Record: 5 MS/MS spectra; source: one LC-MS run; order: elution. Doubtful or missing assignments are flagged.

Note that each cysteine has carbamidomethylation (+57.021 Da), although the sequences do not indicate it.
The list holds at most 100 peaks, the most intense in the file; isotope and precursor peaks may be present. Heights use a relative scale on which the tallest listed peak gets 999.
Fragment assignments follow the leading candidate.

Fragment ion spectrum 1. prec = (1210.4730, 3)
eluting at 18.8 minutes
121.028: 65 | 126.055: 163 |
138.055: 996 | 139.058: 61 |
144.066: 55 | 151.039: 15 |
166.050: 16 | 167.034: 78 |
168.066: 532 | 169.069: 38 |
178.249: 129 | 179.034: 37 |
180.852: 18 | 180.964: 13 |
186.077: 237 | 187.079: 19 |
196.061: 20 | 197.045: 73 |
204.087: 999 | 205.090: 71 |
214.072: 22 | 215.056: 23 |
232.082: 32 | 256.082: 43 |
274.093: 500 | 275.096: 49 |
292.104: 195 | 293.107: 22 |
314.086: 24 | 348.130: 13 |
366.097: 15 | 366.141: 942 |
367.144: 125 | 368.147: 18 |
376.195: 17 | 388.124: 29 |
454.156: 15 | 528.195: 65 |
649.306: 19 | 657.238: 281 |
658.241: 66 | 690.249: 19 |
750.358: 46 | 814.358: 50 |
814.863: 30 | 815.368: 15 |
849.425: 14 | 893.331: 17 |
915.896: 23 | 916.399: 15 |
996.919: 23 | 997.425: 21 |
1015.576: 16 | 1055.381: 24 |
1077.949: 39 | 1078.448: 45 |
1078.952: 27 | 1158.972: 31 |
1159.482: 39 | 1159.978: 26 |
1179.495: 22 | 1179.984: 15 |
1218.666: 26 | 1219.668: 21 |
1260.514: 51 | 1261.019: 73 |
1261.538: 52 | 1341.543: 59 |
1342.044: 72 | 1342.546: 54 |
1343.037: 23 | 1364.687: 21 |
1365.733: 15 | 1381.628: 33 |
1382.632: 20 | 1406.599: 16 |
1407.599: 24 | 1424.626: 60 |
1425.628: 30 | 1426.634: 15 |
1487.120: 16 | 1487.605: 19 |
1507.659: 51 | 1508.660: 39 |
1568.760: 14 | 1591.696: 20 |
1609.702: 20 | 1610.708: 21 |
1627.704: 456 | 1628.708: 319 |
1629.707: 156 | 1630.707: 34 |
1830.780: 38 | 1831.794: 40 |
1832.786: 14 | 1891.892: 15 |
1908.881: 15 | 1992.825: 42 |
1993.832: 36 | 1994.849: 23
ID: no confident match

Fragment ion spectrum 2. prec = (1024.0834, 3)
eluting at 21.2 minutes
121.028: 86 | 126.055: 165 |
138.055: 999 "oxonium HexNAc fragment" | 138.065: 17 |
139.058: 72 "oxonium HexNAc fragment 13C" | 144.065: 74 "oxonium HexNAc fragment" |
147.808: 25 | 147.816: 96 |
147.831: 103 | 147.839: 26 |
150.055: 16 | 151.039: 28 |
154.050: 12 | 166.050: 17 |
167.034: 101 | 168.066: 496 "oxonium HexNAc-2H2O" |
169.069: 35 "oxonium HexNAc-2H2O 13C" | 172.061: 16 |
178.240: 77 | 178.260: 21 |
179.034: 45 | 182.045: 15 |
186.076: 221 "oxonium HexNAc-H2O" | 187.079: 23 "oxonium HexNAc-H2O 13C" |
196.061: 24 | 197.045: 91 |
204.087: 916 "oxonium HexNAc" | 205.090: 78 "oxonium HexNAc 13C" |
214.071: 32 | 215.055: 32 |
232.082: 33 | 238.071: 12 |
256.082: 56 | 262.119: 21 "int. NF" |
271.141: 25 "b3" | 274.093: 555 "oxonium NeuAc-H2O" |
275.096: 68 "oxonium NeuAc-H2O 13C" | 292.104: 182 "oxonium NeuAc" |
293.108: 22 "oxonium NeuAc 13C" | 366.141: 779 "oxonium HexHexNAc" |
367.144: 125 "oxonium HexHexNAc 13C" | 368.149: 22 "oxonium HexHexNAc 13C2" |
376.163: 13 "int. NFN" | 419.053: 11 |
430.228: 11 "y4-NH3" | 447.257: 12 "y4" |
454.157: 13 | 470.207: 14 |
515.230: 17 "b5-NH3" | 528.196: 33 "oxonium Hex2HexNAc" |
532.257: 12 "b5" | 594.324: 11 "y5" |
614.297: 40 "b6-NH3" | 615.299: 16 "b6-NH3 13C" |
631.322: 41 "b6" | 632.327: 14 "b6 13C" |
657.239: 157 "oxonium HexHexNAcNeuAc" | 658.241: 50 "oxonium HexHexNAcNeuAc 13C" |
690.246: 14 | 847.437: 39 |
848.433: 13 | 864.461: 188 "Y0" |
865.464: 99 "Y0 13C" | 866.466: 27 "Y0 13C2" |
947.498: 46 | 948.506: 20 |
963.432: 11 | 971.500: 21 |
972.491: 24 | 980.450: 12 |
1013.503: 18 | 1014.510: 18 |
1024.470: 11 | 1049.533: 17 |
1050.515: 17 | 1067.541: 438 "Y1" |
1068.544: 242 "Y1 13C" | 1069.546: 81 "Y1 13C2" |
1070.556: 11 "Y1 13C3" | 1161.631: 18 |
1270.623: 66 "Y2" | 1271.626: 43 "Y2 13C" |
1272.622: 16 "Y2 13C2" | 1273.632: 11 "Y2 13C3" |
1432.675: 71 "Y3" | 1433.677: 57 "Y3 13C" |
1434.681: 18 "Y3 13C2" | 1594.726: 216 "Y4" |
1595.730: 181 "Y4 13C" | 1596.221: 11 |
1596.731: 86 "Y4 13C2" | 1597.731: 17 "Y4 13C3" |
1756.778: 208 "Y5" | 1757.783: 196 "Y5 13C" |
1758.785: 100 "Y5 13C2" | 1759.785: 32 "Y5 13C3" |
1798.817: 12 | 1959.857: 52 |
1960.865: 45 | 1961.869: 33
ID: GVNFN[+2204.7724]VSK as its M+1 isotope
Estimated probability: 0.90
Mods: an N-glycan of composition HexNAc4Hex5NeuAc2 on N5
Share of listed intensity explained: 82%

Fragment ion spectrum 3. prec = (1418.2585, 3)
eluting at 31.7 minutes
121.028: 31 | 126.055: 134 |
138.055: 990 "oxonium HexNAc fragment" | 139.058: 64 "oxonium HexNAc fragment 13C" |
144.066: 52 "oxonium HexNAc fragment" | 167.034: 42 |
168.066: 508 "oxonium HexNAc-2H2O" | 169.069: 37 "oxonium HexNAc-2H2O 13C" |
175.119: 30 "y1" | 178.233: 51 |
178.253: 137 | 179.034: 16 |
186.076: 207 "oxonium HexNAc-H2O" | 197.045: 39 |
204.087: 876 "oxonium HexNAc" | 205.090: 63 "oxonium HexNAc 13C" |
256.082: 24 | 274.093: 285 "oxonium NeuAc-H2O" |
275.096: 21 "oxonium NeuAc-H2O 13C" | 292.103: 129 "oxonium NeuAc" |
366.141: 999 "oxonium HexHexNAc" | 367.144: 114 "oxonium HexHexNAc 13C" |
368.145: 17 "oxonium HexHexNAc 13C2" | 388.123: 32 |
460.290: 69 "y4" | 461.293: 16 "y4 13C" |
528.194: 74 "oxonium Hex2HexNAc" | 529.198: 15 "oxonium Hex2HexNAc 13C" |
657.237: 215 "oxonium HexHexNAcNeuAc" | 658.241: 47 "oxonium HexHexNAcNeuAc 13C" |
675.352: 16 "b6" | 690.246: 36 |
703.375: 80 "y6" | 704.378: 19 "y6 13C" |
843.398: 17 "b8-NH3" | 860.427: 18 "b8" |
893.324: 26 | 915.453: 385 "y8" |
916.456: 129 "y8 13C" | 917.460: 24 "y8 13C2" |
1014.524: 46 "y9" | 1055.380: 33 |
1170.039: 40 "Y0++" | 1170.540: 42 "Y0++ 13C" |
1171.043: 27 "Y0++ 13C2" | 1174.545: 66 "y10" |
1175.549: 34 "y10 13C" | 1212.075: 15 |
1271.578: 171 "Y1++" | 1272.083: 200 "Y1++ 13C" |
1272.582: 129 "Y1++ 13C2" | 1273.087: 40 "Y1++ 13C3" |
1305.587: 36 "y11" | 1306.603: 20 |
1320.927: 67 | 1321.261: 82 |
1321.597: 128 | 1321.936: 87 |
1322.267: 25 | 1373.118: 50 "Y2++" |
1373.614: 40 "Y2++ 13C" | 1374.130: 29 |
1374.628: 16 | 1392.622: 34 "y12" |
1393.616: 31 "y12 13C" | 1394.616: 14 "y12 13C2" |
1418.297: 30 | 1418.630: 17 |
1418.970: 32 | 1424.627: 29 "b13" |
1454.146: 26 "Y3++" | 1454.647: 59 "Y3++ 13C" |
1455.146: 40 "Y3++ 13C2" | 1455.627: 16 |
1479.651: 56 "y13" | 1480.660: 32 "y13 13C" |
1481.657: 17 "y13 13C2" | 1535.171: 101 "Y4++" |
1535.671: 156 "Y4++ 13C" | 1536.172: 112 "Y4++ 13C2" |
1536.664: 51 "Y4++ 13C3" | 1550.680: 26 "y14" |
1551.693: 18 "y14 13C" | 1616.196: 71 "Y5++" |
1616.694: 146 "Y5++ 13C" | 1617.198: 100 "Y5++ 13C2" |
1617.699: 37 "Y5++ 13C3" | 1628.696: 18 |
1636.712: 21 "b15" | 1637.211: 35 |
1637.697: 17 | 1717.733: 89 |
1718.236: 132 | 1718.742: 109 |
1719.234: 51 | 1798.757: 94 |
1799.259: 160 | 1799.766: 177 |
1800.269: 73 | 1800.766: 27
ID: GLTFQQN[+1913.6770]ASSMCVPDQDTAIR
Estimated probability: 0.90
Mods: an N-glycan of composition HexNAc4Hex5NeuAc1 on N7
Share of listed intensity explained: 78%

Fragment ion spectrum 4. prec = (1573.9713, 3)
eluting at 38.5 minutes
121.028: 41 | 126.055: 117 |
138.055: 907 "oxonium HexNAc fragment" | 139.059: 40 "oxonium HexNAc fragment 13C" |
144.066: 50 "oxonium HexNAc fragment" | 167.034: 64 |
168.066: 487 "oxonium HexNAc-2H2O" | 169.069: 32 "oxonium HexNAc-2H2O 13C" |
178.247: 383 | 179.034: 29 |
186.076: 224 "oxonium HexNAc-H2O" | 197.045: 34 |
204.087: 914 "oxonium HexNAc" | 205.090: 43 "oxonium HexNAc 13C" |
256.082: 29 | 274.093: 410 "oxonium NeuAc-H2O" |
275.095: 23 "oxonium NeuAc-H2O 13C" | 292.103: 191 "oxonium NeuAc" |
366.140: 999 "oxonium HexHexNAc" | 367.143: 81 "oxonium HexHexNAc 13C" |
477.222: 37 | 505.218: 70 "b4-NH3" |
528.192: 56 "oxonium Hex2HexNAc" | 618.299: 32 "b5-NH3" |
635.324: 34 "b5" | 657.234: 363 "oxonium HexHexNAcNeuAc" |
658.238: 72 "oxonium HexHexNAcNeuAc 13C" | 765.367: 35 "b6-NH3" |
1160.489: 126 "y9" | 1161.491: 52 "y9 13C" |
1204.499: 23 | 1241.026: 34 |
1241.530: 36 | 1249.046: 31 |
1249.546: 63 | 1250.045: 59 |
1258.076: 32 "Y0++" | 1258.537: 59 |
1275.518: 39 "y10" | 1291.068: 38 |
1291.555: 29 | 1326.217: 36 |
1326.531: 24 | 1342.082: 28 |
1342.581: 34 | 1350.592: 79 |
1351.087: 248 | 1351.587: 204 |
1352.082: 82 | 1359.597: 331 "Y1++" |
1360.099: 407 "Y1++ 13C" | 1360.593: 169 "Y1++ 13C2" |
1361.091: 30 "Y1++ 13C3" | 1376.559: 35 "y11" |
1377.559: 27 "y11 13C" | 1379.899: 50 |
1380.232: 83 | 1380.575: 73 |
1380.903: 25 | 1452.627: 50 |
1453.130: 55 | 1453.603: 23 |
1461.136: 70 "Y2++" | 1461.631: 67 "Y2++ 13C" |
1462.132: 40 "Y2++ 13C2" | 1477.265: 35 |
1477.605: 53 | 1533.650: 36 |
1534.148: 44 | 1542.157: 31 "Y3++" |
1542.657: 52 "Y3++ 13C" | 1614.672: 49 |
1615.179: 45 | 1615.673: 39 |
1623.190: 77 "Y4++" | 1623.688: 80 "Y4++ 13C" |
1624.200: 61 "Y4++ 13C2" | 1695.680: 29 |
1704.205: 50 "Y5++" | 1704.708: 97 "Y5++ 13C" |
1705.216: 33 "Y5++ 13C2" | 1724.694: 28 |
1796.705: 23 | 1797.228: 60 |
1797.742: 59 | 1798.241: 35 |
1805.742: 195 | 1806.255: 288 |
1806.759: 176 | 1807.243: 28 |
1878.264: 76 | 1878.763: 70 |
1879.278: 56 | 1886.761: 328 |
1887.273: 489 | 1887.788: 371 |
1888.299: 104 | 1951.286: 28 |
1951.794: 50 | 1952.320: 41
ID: QQQHLFGSNVTDCSGNFCLFR, carrying an N-glycan of composition HexNAc4Hex5NeuAc2 (+2204.772 Da) at an undetermined site
Estimated probability: 0.90

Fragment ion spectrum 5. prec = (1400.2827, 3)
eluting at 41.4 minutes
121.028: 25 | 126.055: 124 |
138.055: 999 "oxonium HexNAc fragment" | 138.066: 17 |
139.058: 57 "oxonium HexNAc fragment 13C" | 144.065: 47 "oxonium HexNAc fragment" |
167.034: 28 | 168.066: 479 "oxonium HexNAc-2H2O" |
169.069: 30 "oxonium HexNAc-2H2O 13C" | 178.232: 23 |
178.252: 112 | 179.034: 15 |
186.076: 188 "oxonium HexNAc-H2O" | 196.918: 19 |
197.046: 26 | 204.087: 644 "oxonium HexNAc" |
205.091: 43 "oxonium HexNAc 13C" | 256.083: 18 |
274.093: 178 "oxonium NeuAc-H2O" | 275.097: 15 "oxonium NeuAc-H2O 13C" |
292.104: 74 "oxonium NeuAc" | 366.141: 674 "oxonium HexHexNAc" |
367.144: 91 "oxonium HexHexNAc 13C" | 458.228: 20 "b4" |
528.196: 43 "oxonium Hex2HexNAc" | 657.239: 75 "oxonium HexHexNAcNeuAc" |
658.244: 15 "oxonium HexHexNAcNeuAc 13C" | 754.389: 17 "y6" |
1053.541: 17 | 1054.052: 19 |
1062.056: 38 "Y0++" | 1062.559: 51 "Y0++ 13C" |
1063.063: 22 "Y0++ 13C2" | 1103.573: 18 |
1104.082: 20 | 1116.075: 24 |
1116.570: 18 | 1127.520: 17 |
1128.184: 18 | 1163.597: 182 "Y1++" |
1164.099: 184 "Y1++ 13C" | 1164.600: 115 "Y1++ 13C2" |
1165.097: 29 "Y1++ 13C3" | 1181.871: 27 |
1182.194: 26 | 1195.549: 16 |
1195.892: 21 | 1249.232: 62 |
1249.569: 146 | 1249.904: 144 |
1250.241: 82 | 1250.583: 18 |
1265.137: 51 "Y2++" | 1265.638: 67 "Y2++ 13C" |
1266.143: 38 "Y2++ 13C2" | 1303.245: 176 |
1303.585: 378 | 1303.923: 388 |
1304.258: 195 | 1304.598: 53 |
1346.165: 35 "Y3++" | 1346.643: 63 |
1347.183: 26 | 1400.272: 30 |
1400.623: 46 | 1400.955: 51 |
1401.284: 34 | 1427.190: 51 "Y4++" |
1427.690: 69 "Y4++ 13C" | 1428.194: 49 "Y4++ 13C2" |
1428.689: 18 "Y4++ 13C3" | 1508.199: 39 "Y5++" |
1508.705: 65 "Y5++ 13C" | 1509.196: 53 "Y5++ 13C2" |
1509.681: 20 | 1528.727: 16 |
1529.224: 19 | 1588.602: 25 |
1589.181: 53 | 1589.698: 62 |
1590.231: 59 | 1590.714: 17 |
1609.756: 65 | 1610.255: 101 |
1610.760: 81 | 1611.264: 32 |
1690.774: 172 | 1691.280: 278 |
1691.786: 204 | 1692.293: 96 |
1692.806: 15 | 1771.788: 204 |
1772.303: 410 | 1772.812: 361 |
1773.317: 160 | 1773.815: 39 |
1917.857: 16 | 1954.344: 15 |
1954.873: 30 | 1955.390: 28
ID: VDKDLQSLEDILHQVEN[+2075.7299]K
Estimated probability: 0.90
Mods: an N-glycan of composition HexNAc4Hex6NeuAc1 on N17
Share of listed intensity explained: 49%

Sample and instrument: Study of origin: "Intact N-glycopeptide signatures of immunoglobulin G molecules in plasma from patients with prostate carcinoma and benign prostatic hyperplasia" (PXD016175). organism=Homo sapiens. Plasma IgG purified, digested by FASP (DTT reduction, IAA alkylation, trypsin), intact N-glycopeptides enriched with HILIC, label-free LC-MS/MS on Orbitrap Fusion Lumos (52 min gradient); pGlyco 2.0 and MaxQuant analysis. Recorded for this sample: material: blood plasma, purified IgG; clinical group: prostate carcinoma; extract: HILIC N-glycopeptide enrichment. Protein cleavage by trypsin. Note that the data were acquired on Orbitrap Fusion Lumos with HCD fragmentation.